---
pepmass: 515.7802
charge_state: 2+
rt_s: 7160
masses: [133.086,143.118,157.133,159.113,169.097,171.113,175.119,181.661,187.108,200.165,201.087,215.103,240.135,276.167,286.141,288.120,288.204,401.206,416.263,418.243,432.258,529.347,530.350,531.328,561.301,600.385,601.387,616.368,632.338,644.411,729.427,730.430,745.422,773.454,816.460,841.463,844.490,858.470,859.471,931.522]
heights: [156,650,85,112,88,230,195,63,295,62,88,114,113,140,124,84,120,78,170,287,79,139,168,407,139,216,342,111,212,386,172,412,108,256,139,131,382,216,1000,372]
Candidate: DVALAGLDTR
Confidence: very high, 99%
Mods: none
Molecular formula: C43H75N13O16
Calculated mass: 1029.5455 Da
Precursor error: +0.4 ppm
Explained intensity: 17%
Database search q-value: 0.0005
Protein: 2-succinyl-5-enolpyruvyl-6-hydroxy-3-cyclohexene-1-carboxylate synthase (menD, P9WK11)
Interpreted peaks: y1 = 175.119 | y2 = 276.167 | y5 = 561.301 | y6 = 632.338 | y7 = 745.422 | y8 = 816.460 | b2 = 215.103 | b3 = 286.141 | a2 = 187.108
Probably co-isolated: AVEEALQIR, 2+, precursor 514.79. Ions: b2 = 171.113 | y2 = 288.204 | y3 = 416.263 | y4 = 529.347 | y5 = 600.385 | y6 = 729.427 | y7 = 858.470

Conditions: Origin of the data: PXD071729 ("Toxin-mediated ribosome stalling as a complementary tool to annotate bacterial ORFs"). The sample originates from Mycobacterium tuberculosis H37Rv. Protein cleavage by trypsin. Instrument for these spectra: Orbitrap Eclipse.